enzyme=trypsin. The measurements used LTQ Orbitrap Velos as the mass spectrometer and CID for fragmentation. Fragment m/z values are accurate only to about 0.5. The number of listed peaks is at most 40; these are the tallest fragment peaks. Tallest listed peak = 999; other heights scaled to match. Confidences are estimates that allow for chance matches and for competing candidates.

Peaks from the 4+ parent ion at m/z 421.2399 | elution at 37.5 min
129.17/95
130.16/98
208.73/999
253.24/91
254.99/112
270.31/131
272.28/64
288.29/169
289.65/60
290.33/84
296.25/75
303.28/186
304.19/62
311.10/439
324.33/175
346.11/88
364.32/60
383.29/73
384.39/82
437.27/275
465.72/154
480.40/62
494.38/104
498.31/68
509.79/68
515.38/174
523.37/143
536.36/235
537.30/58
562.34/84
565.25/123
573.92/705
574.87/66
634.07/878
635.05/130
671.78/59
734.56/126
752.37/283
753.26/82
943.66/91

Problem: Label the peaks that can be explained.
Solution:
ion	m/z
y2	303.28
y3++	208.73
y8++	465.72
y8+++	311.10
y9++	523.37
y10++	573.92
y10+++	383.29
b2	324.33
b3	437.27
b4	536.36
b6	752.37
b11++	634.07
y1-H2O	129.17
y1-NH3	130.16
a2	296.25
b4 isotope	537.30
b6 isotope	753.26

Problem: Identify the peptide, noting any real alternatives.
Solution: HWLVTDIKGTDIRK, probability 0.99

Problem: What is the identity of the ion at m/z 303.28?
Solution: The peak at m/z 303.28 is the ion y2, which here means the last 2 residues (RK), charge 1+.

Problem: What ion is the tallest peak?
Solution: Peak at m/z 208.73, assigned y3++: the last 3 residues (IRK), charge 2+.